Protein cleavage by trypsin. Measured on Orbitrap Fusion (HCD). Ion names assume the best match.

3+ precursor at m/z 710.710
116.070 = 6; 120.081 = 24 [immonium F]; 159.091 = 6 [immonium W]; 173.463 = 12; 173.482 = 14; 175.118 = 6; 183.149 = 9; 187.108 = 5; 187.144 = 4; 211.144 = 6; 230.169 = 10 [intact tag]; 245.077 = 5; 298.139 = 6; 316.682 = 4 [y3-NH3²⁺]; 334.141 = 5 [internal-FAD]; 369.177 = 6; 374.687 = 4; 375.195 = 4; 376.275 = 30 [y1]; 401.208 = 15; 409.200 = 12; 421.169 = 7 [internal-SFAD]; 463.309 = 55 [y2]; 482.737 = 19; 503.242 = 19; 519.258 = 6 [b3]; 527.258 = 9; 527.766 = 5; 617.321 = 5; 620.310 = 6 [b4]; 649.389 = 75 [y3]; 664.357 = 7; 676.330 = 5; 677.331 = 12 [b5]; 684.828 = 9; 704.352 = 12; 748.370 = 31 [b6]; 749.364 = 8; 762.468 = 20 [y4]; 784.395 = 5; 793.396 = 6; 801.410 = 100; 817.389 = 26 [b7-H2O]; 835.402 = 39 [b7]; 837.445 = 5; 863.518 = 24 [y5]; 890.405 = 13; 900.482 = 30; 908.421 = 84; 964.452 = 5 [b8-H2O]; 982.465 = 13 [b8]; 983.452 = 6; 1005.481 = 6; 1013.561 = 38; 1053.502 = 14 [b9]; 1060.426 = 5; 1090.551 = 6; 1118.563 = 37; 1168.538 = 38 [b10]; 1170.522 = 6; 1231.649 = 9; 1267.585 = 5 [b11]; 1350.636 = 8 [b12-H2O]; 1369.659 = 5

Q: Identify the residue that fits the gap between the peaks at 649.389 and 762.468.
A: Measured gap 113.079 versus residue mass 113.084: a match to leucine or isoleucine (L/I).

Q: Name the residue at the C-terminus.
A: Lysine, K.

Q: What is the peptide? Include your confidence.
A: (+229.16)-DSSTGASFADVTLWSK(+229.16) (confident)

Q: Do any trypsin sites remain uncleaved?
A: Zero.

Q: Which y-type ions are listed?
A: y1, y2, y3, y4 and y5.

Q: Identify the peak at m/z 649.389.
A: The ion observed at m/z 649.389 is y3. It represents the last 3 residues (WSK), charge 1+.